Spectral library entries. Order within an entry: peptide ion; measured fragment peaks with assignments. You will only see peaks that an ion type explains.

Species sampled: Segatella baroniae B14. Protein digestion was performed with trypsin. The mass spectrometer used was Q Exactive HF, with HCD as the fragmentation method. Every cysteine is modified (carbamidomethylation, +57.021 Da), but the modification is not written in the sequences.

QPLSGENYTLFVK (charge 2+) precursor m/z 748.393
-----
120.081,94 immonium F
129.102,32 y1-H2O+
130.086,30 y1-NH3+
136.076,14 immonium Y
147.113,54 y1+
173.128,37 internal-LS-CO
183.113,8 internal-LS-H2O
201.123,20 internal-LS
208.108,30 b2-H2O+
209.092,30 b2-NH3+
244.092,10 internal-EN
246.181,39 y2+
261.157,11 internal-LF
274.103,8 internal-SGE
322.175,12 b3-NH3+
339.202,7 b3+
393.249,44 y3+
409.209,13 b4-NH3+
506.333,23 y4+
595.275,8 b6-NH3+
607.381,25 y5+
708.332,8 b7-H2O+
739.387,100 parent-H2O++
770.446,16 y6+
871.391,8 b8-H2O+
872.384,10 b8-NH3+
884.486,26 y7+
1013.527,14 y8+
1070.550,38 y9+
1085.524,38 b10-H2O+
1157.582,39 y10+
1232.595,30 b11-H2O+
1270.666,20 y11+
1331.663,11 b12-H2O+
-----
P(correct): 0.99

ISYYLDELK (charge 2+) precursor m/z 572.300
-----
84.045,2 immonium E-H2O
84.081,4 immonium K-NH3
86.097,100 immonium L/I
102.055,2 immonium E
129.102,6 y1-H2O+
130.086,4 y1-NH3+
136.076,61 immonium Y
147.113,8 y1+
173.128,25 a2+
183.112,3 b2-H2O+
201.123,16 b2+
223.107,8 internal-SY-CO
229.117,3 internal-LD
245.076,4 internal-DE
249.159,2 internal-YL-CO
251.102,4 internal-SY
260.196,11 y2+
277.154,3 internal-YL
299.138,12 internal-YY-CO
327.133,6 internal-YY
346.176,5 b3-H2O+
358.160,10 internal-LDE
371.228,8 y3-H2O+
389.239,7 y3+
392.181,5 internal-YLD
396.155,2 internal-SYY-H2O
414.165,6 internal-SYY
471.243,2 internal-LDEL
504.266,13 y4+
509.239,1 b4-H2O+
521.224,6 internal-YLDE
527.248,1 b4+
617.350,20 y5+
763.393,1 y6-NH3+
780.412,23 y6+
943.476,20 y7+
1012.501,2 y8-H2O+
1030.508,24 y8+
-----
P(correct): 0.99

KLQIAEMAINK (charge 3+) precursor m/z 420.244
-----
102.055,38 immonium E
104.053,63 immonium M
129.102,70 y1-H2O+
130.086,17 y1-NH3+
147.112,30 y1+
157.133,22 internal-IA-CO
173.092,8 internal-AE-CO
175.090,19 internal-MA-CO
185.128,15 internal-IA
201.086,15 internal-AE
203.085,29 internal-MA
214.154,6 internal-LQ-CO
228.134,10 internal-IN
242.149,28 internal-LQ
242.185,10 b2+
243.145,11 y2-H2O+
244.128,27 y2-NH3+
261.092,8 internal-EM
261.155,100 y2+
299.171,8 internal-AIN
313.186,8 internal-QIA
314.116,7 internal-AEM-H2O
332.127,14 internal-AEM
352.234,21 b3-H2O+
353.218,12 b3-NH3+
370.244,54 b3+
374.239,45 y3+
445.276,83 y4+
455.332,18 a4+
465.319,7 b4-H2O+
466.304,8 b4-NH3+
483.328,68 b4+
526.368,7 a5+
554.365,28 b5+
576.317,52 y5+
683.408,39 b6+
687.349,16 y6-H2O+
705.359,29 y6+
814.443,6 b7+
-----
P(correct): 0.99

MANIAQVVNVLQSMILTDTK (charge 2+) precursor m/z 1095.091
-----
248.160,31 y2+
317.127,74 b3+
402.216,34 a4+
430.214,30 b4+
464.232,24 y4+
484.218,27 b5-NH3+
577.317,47 y5+
612.281,33 b6-NH3+
728.379,44 b7+
908.476,45 y8+
1036.528,34 y9+
1149.615,69 y10+
1248.702,27 y11+
1362.721,43 y12+
1363.732,44 y12+ isotope
1461.806,100 y13+
1560.865,44 y14+
1688.920,32 y15+
-----
P(correct): 0.99